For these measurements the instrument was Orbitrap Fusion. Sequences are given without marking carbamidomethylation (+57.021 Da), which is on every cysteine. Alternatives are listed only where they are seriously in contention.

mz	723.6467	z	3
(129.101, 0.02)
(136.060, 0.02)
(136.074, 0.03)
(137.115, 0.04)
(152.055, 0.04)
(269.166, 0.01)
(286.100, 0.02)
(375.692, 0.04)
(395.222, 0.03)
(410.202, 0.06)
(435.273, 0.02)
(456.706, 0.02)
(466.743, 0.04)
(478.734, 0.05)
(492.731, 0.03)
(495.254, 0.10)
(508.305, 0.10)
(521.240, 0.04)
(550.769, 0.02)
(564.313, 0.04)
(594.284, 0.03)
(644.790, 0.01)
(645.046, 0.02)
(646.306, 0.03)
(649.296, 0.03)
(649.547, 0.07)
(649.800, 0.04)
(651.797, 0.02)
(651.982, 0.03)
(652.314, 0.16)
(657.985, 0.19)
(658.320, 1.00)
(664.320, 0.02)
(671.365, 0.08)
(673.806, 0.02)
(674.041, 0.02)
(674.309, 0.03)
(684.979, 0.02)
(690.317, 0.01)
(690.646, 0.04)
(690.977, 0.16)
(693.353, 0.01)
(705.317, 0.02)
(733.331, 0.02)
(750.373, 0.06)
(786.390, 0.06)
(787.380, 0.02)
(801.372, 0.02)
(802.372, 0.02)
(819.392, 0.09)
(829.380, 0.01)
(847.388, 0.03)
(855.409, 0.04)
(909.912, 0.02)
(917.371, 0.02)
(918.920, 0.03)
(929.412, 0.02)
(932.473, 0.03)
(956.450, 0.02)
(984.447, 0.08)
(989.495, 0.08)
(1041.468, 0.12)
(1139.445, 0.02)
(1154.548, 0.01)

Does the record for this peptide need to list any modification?
Yes, record a heavy SILAC label on R1, phosphorylation on S7, phosphorylation on S11, a heavy SILAC label on R15 and a heavy SILAC label on K18.

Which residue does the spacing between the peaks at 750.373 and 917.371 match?
Peak-to-peak difference 166.998; matches serine (S) with phosphorylation, residue mass 166.998.

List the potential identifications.
R[Label:13C(6)15N(4)]EVLYDS[Phospho]EGLS[Phospho]GEER[Label:13C(6)15N(4)]GGK[Label:13C(6)15N(2)] (confidence 0.99)

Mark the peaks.
precursor-H3PO4^3+ 690.977, b9-H3PO4 1041.468, b4 508.305, y10-H3PO4^2+ 495.254, y8-H3PO4 819.392, b8-H3PO4 984.447, y10-H3PO4 989.495, b5 671.365, b6 786.390, y8-H3PO4^2+ 410.202, y7 750.373, b7-H3PO4 855.409, y5 564.313, y9-H3PO4^2+ 466.743, b9-H3PO4^2+ 521.240, y1-H2O 137.115, y7^2+ 375.692, b8-H3PO4^2+ 492.731, imm(Y) 136.074, b3 395.222, y9-H3PO4 932.473, y4 435.273, y8 917.371, b6 isotope 787.380, b9 1139.445, y6 693.353, b10-H3PO4 1154.548, y3 269.166

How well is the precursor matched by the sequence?
The error is 0.0 ppm, given a calculated m/z of 723.6467.

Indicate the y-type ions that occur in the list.
y3, y4, y5, y6, y7 and y8.